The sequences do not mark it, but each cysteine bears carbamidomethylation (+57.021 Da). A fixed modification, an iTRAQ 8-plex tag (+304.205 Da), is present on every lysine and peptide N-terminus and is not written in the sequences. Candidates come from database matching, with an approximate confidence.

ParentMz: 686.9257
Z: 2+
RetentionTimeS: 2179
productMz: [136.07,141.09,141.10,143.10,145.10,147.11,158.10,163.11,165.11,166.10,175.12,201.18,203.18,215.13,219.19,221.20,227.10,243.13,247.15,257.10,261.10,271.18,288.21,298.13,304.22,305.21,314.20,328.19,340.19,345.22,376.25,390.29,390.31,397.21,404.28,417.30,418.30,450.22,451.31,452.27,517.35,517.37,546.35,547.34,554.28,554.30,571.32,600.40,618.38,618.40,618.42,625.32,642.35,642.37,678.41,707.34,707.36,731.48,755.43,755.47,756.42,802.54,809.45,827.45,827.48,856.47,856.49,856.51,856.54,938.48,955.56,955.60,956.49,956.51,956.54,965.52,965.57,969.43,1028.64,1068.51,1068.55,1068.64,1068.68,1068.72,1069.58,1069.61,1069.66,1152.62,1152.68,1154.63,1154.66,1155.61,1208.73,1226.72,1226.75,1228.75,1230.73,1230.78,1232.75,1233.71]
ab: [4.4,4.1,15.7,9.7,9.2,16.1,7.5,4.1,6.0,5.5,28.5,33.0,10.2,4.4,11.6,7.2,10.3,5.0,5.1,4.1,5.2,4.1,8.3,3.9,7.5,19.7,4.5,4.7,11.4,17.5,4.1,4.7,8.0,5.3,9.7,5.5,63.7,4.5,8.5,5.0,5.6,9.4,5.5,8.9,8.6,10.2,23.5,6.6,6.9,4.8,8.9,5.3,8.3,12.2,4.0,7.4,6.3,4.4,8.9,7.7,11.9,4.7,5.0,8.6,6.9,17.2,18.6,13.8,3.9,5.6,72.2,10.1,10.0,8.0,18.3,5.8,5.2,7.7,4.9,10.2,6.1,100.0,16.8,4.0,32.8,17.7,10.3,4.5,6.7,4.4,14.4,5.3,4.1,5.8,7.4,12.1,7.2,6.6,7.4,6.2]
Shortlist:
#1 IVTLAPELGR - 99%
Mods: only the fixed ones
Theoretical neutral mass: 1371.8393 Da
Share of listed intensity explained: 30%
Bonds covered: 7 of 9
From protein: N-acetylglucosamine-6-phosphate deacetylase (GTPBP3, A0ABI7WKQ7)
Protein positions: 354-363
Taxon: Felis catus
Measured neutral mass: 1371.837 Da
Stretches of unproven order: P6-E7, L8-G9
Marked peaks: y1 at 175.12 | y3 at 345.22 | y5 at 571.32 | y6 at 642.35 | y7 at 755.43 | y8 at 856.49 | y9 at 955.56 | b1 at 418.30 | b2 at 517.37 | b3 at 618.42 | b5 at 802.54 | b7 at 1028.64 | y1-NH3 at 158.10 | y3-NH3 at 328.19 | y5-NH3 at 554.28 | y6-NH3 at 625.32 | b3-H2O at 600.40 | a1 at 390.31 | precursor-NH3²⁺ at 678.41 | internal PEL at 340.19 | internal PELG at 397.21

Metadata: The sample material stems from Felis catus. Sample conditions: time: 7 days post-infection. The protease here was trypsin. What were the spectra measured on? TripleTOF 5600.